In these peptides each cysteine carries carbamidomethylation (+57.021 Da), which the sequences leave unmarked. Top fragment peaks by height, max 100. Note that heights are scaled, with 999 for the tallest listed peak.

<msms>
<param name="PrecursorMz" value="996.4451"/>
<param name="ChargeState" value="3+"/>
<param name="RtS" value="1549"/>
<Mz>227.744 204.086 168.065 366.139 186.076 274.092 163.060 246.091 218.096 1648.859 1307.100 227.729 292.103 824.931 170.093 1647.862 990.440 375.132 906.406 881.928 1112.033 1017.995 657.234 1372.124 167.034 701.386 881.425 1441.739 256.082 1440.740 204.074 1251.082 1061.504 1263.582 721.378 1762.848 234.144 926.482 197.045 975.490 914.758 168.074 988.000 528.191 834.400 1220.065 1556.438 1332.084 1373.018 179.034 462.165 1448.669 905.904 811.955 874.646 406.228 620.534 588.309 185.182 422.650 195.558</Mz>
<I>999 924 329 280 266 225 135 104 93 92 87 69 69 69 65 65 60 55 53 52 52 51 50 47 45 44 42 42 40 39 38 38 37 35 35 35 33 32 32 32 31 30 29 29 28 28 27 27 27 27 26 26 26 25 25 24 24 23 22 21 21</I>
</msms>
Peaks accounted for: {"y2": 234.144, "y4": 406.228, "y14": 1440.740, "y17(2+)": 881.425, "y20(2+)": 1017.995, "y21(2+)": 1061.504, "y22(2+)": 1112.033, "y24(2+)": 1220.065, "y25(2+)": 1263.582, "y26(2+)": 1307.100, "b2": 246.091, "b3": 375.132, "b4": 462.165, "a2": 218.096, "p-H2O(3+)": 990.440, "y17(2+) iso1": 881.928, "y14 iso1": 1441.739}
Candidate peptides:
* NMESSSETSSSVSSM(ox)PHSSSIANLQTASK, probability 90%
Precursor mass error: +0.1 ppm; Precursor neutral mass: 2986.313 Da

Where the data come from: Protease for the digest: trypsin. Method used for fragmentation: HCD.